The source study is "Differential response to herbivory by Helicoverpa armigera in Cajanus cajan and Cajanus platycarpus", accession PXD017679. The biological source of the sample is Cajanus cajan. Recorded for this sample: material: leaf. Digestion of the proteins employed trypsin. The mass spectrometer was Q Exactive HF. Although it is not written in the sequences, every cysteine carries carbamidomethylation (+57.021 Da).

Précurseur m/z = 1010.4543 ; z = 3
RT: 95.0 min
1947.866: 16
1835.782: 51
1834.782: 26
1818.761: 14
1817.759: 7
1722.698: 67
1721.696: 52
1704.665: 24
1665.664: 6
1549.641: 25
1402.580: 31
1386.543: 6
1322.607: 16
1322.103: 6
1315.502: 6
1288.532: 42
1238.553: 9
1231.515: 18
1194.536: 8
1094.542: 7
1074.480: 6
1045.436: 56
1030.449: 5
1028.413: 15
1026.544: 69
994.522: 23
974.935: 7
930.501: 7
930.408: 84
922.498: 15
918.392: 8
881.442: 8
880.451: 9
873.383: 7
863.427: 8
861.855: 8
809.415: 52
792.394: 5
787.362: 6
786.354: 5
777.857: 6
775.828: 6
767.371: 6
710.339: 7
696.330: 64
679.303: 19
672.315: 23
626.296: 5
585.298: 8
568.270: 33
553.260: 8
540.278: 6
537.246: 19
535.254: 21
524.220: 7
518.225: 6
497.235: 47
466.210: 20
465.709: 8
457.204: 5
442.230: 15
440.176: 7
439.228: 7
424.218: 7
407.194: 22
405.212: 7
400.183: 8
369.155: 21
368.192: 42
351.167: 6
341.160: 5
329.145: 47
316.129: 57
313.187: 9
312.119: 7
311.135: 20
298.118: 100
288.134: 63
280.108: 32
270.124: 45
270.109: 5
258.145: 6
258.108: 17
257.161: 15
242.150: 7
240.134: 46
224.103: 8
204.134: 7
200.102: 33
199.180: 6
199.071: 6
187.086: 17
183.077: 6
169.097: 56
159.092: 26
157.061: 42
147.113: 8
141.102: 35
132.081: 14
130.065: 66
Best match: EWAPAAQEAQIIGDFNGWDGSNHQMEK
ID confidence: 99%
Mods: none; Monoisotopic mass: 3028.3410 Da; Intensity explained: 59%; Bond coverage: 18 of 26; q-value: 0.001; Protein: 1,4-alpha-glucan-branching enzyme 1, chloroplastic/amyloplastic (KK1_030562, A0A151RZ06); Organism: Cajanus cajan; Peptide ends: one end was not made by the enzyme
Ion assignments: 147.113 = y1, 159.092 = immonium W, 240.134 = int APA, 258.145 = y2-H2O, 288.134 = a2, 298.118 = b2-H2O, 311.135 = int AQE-H2O, 313.187 = int AQI, 316.129 = b2, 329.145 = int AQE, 368.192 = int PAAQ, 369.155 = b3-H2O, 400.183 = int AAQE, 407.194 = y3, 442.230 = int EAQI, 457.204 = int QEAQ, 465.709 = y8^2+, 466.210 = b4-H2O, 497.235 = int PAAQE, 518.225 = y4-NH3, 535.254 = y4, 537.246 = b5-H2O, 568.270 = int PAAQEA, 626.296 = b6, 672.315 = y5, 786.354 = y6, 873.383 = y7, 930.408 = y8, 1028.413 = y9-NH3, 1045.436 = y9, 1231.515 = y10, 1288.532 = y11, 1322.103 = y24^2+, 1322.607 = y24^2+ isotope, 1402.580 = y12, 1549.641 = y13, 1704.665 = y15-NH3, 1721.696 = y15, 1722.698 = y15 isotope, 1817.759 = y16-NH3, 1818.761 = y16-NH3 isotope, 1834.782 = y16, 1835.782 = y16 isotope, 1947.866 = y17